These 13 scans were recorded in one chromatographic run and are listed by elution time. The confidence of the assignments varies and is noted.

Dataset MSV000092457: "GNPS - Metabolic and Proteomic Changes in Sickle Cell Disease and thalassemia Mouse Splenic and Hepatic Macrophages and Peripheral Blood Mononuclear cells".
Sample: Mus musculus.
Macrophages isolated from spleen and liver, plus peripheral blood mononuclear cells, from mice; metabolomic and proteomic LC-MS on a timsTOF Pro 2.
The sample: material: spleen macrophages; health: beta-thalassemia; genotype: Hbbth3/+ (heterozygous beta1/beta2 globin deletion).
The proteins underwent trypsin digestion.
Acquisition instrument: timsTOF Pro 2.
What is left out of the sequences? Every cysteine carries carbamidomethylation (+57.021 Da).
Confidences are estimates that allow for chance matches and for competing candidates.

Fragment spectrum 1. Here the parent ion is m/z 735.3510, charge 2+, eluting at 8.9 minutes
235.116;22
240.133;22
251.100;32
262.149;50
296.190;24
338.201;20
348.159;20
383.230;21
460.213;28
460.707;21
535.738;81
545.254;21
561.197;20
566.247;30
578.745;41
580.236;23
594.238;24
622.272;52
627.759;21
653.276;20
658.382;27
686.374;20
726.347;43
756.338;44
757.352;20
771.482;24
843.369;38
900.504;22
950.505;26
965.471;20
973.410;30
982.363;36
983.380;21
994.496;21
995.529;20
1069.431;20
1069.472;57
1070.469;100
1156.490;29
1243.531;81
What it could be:
1. LISSPESHNQDSR | 99%
Explained peaks:
y2: 262.15
b4-18: 383.23
y10^2: 578.75
y11^2: 622.27
p-18^2: 726.35
y6: 756.34
y7: 843.37
b9: 965.47
y9: 1069.47
y10: 1156.49
y11: 1243.53

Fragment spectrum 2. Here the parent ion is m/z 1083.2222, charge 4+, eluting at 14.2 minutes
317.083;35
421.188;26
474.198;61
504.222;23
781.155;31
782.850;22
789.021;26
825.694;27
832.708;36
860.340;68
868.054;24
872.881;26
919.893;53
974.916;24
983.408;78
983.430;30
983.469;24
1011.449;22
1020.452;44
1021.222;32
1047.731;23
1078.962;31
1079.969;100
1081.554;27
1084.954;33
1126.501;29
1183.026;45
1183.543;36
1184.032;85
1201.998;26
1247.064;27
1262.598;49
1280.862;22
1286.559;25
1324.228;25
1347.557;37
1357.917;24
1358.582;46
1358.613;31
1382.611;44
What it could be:
1. MQVDQEEPHTEEQQQQPQTPAENKAESEEM(ox)ETSQAGSK | 60%
Explained peaks:
b4: 474.20
y22^3: 789.02
b7: 860.34
b16^2: 983.41
p-17^4: 1078.96
y22^2: 1183.03
y23^2: 1247.06
b33^3: 1280.86
b22-17^2: 1286.56

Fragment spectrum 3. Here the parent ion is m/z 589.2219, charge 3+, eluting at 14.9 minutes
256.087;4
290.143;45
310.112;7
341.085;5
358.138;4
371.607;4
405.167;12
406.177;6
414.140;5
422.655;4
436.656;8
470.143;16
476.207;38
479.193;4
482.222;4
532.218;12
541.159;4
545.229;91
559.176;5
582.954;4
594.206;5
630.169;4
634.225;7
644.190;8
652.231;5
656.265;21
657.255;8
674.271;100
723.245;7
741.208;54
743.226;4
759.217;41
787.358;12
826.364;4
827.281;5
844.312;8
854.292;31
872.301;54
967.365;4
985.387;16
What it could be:
1. FSTKDMDNDNCMCK | 60%
Explained peaks:
b5^2: 290.14
y6^2: 414.14
y9^2: 594.21
y6: 827.28

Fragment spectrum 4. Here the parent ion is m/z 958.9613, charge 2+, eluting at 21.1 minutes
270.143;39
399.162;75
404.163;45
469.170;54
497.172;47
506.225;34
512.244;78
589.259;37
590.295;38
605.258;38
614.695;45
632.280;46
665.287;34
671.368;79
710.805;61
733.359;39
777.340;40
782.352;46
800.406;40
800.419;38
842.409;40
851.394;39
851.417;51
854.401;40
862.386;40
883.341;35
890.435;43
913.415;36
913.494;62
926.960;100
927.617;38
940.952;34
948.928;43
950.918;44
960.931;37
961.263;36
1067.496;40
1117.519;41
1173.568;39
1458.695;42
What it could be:
1. SQGGSSLQDGSLELM(ox)VHR | 60%
Explained peaks:
b5-18: 399.16
y5: 671.37
y6: 800.41
y16-18^2: 842.41
y16^2: 851.42
y7: 913.49
p-64^2: 926.96
b12: 1117.52

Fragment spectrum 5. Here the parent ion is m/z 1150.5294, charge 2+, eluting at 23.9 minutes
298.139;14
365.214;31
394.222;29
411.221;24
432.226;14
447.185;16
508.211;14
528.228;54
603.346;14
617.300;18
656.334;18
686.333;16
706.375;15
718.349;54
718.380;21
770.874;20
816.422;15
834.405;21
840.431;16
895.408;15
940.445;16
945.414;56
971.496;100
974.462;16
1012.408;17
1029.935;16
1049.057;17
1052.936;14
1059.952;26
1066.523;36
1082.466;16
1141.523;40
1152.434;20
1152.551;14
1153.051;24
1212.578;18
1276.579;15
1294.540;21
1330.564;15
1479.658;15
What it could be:
1. EPALPLDSDSGSCPGVTANGEAR | 90%
Explained peaks:
b3: 298.14
b4: 411.22
y4: 432.23
PLDSD internal: 528.23
b6-18: 603.35
y6: 617.30
y7: 718.35
b7-18: 718.38
y19^2: 945.41
y10: 971.50
p-18^2: 1141.52

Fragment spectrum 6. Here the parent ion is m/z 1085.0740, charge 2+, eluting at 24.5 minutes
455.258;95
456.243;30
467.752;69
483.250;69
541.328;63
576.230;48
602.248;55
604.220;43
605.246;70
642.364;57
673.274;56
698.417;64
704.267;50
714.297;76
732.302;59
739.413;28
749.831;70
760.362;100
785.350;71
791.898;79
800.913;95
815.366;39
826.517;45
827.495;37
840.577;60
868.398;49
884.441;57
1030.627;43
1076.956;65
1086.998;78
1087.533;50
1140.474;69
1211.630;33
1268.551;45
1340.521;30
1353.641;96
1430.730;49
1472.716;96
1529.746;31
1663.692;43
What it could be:
1. AAEALLATCQEGQKPEILAR | 90%
Explained peaks:
b5: 456.24
y6: 698.42
y14-18^2: 791.90
y14^2: 800.91
y7: 826.52
y13: 1529.75

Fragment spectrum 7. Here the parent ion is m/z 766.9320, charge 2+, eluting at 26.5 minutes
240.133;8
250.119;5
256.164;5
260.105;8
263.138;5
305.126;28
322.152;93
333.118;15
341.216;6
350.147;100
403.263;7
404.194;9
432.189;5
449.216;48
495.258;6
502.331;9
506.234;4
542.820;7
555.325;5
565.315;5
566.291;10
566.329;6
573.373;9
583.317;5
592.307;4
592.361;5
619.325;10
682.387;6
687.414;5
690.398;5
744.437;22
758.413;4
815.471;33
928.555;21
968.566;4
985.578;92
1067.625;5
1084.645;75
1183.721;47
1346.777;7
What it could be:
1. WYVVGLAGNAVQKK | 99%
Explained peaks:
VVG internal: 256.16
YV internal: 263.14
a2: 322.15
VGLA internal: 341.22
b2: 350.15
y3: 403.26
b3: 449.22
y4: 502.33
y11^2: 542.82
y5: 573.37
y12^2: 592.36
y6: 687.41
y7: 744.44
p-17^2: 758.41
y8: 815.47
y9: 928.56
y10-17: 968.57
y10: 985.58
y11-17: 1067.63
y11: 1084.65
y12: 1183.72
y13: 1346.78

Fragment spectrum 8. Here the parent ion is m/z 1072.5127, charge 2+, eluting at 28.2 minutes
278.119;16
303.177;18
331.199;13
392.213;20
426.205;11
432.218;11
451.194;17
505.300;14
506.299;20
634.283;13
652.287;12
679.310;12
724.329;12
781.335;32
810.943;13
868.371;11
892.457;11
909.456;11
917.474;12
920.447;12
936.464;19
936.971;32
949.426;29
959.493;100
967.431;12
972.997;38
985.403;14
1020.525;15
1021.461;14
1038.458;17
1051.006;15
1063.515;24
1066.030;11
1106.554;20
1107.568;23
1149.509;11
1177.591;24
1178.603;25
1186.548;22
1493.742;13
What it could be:
1. TGGTSTFESVAFPGHYIASSK | 90%
Explained peaks:
y4: 392.21
y5: 505.30
b7-18: 634.28
b7: 652.29
b8: 781.34
b9: 868.37
b10-18: 949.43
y9: 959.49
b10: 967.43
b11: 1038.46
p-18^2: 1063.52
y10: 1106.55
y11: 1177.59
y11 iso1: 1178.60

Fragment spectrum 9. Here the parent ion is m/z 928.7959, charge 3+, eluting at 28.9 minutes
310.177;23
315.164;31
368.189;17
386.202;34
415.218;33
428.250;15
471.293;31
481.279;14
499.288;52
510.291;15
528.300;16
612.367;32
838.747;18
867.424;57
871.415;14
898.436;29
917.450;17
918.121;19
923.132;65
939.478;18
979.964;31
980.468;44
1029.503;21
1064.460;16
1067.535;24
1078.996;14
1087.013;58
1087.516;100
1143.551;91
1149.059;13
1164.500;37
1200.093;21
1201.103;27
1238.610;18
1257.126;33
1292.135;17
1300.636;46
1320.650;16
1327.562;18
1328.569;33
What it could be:
1. ALSNLIDVYHNYSNIQGNHHALYK | 90%
Explained peaks:
y2: 310.18
LSN internal: 315.16
b4-18: 368.19
b4: 386.20
LSNL internal: 428.25
a5: 471.29
b5-18: 481.28
b5: 499.29
b6: 612.37
y22^3: 867.42
y15^2: 898.44
p-17^3: 923.13
y8: 939.48
y16^2: 979.96
y16^2 iso1: 980.47
y17^2: 1029.50
y9: 1067.54
y18^2: 1087.01
y18^2 iso1: 1087.52
y19^2: 1143.55
y20^2: 1200.09
y21^2: 1257.13
y22-17^2: 1292.14
y22^2: 1300.64

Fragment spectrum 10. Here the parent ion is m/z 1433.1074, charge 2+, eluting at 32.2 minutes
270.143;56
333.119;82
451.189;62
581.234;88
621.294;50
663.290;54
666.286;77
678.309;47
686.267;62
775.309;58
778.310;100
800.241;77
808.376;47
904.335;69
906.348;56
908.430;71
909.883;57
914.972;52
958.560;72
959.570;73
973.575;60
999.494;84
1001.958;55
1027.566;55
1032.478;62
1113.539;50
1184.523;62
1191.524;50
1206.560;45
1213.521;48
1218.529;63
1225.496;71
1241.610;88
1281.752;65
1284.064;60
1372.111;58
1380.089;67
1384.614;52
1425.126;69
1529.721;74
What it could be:
1. EAQNTCAMLTTFNEVDM(ox)SNIQEM(ox)R | 35%
2. EAQNTCAM(ox)LTTFNEVDM(ox)SNIQEMR | 10%
3. EAQNTCAM(ox)LTTFNEVDMSNIQEM(ox)R | 10%
The peaks do not settle the modification site.
Explained peaks, taking the likeliest candidate:
y3: 451.19
b6-18: 686.27
b7: 775.31
b8: 906.35

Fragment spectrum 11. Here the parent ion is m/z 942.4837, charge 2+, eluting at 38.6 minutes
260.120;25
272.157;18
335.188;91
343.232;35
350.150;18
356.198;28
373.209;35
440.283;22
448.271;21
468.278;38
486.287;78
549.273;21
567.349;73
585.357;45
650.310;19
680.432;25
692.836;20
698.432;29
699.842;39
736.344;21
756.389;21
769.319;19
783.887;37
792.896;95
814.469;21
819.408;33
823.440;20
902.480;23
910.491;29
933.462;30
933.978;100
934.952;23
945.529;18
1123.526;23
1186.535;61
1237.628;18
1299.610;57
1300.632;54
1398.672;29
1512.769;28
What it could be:
1. TGTIIVIDM(ox)LM(ox)ESISTK | 90%
Explained peaks:
b3: 260.12
GTI internal: 272.16
y3: 335.19
b4: 373.21
y4: 448.27
b5-18: 468.28
b5: 486.29
b6-18: 567.35
b6: 585.36
y11^2: 650.31
b7-18: 680.43
b7: 698.43
y12^2: 699.84
y13^2: 756.39
p-18^2: 933.46
p-17^2: 933.98
y10: 1186.54
y11: 1299.61
y12: 1398.67

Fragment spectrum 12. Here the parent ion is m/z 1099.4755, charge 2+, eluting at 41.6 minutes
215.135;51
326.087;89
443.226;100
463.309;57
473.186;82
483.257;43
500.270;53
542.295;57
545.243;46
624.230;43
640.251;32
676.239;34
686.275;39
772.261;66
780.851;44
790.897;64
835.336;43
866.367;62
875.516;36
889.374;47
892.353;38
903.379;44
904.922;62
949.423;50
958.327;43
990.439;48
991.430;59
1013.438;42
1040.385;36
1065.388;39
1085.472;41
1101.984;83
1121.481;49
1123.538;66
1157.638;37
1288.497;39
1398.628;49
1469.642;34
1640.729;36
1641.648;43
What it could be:
1. VTFDEENGLDEYDEVPMPV | 90%
Explained peaks:
y2: 215.14
y4: 443.23
y5: 542.30
b7: 835.34
b8: 892.35
y8: 949.42

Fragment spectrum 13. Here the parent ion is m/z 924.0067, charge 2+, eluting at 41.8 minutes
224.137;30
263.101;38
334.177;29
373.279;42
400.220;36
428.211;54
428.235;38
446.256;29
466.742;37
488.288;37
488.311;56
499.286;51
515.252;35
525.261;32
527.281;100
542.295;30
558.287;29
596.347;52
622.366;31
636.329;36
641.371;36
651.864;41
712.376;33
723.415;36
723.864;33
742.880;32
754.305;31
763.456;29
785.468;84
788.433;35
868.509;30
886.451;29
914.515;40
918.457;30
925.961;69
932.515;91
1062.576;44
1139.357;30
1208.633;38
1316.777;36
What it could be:
1. AGEAVVLFQM(ox)PVSELLK | 90%
Explained peaks:
y3: 373.28
a5: 400.22
b5: 428.21
VLFQ internal: 488.29
a6: 499.29
b6: 527.28
y11-18^2: 651.86
y7: 785.47
y8-64: 868.51
y8: 932.52